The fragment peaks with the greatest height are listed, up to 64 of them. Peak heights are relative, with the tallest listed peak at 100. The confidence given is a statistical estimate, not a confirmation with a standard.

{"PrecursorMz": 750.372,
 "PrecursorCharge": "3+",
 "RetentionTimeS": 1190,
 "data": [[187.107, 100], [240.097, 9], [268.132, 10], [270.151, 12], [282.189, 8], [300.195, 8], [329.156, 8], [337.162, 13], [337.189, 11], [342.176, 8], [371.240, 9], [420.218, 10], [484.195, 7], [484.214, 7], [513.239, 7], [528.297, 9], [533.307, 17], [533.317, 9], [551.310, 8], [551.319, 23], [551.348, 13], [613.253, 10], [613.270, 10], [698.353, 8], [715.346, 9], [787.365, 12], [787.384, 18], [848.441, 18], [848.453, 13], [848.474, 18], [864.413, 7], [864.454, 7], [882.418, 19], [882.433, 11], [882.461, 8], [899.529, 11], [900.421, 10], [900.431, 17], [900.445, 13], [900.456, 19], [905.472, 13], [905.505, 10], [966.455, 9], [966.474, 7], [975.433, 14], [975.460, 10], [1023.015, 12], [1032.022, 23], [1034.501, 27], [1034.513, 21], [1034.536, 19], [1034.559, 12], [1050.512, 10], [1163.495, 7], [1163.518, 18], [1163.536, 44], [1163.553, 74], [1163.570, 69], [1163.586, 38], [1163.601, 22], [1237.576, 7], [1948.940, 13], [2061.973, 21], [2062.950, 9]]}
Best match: LPAPATPAEGEEPSTSGTQQLPA
Est. probability: 90%
Modified residues: none | Molecular formula: C96H153N25O37 | Intensity explained: 27% | Bonds covered: 7 of 22 | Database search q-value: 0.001 | Organism: Homo sapiens | Residues whose order the peaks leave open: L1-T6, P7-E9, P13-Q20, P22-A23
Assigned peaks:
y2 187.11
y3 300.20
int PAPA 337.19
b6-H2O 533.31
b6 551.32
b9 848.45
b10 905.47
b11 1034.51
b12 1163.55

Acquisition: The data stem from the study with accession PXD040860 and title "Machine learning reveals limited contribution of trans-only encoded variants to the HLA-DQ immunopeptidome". Derived from Homo sapiens. Conditions of this sample: run type: fraction series; strain: IHW09052; material: HLA-homozygous B lymphoblastoid cells; medium: RPMI with 15% fetal bovine serum and sodium pyruvate; extract: HLA-DQ-bound peptides (SPVL3 antibody affinity eluate); fraction: RP-HPLC fraction 19. The experiment did not involve protease digestion of the sample. Instrument used: TripleTOF 5600.